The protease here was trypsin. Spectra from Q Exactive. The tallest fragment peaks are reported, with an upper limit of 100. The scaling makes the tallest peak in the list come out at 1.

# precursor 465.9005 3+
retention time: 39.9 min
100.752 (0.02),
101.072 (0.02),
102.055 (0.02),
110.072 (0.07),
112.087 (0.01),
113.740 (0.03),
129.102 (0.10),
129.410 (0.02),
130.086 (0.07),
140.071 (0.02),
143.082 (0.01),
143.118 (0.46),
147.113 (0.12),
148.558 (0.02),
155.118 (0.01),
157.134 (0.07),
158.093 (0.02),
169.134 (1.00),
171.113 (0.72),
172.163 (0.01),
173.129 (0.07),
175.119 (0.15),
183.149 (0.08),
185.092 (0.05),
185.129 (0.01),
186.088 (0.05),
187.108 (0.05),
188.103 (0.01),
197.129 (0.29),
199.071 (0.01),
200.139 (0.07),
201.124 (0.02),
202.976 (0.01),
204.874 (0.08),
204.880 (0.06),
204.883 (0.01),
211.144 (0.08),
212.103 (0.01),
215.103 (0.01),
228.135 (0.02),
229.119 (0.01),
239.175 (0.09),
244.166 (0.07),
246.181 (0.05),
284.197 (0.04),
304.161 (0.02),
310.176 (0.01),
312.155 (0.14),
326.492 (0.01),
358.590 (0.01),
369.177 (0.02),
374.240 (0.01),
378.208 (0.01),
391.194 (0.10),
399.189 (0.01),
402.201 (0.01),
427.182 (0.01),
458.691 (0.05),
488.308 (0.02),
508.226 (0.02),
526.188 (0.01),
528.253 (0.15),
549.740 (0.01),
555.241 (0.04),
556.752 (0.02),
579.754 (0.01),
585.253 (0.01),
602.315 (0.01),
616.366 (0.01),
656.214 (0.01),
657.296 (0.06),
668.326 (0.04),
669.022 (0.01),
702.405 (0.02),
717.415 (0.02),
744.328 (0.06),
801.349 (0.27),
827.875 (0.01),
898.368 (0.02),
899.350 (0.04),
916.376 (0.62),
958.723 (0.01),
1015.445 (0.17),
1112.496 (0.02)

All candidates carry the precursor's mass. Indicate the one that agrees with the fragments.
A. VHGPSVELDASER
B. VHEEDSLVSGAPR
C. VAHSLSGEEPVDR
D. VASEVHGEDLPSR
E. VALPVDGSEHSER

VALPVDGSEHSER, option E. In terms of matched b and y ions, the counts are 3 for A, 1 for B, 3 for C, 3 for D and 15 for E.

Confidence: confident
Matched peaks:
imm. E: 102.055
imm. H: 110.072
imm. R-NH3: 112.087
a2+: 143.118
internal-AL-CO: 157.134
y1-NH3+: 158.093
internal-PV-CO: 169.134
b2+: 171.113
y1+: 175.119
internal-LP-CO: 183.149
internal-AL: 185.129
internal-VD-CO: 187.108
internal-PV: 197.129
internal-LP: 211.144
internal-VD: 215.103
b3+: 284.197
y2+: 304.161
internal-PVD: 312.155
internal-PVDG: 369.177
y3+: 391.194
y8++: 458.691
y9++: 508.226
y4+: 528.253
y10++: 556.752
internal-PVDGSE: 585.253
y5+: 657.296
y6+: 744.328
y7+: 801.349
y8-H2O+: 898.368
y8-NH3+: 899.350
y8+: 916.376
y9+: 1015.445
y10+: 1112.496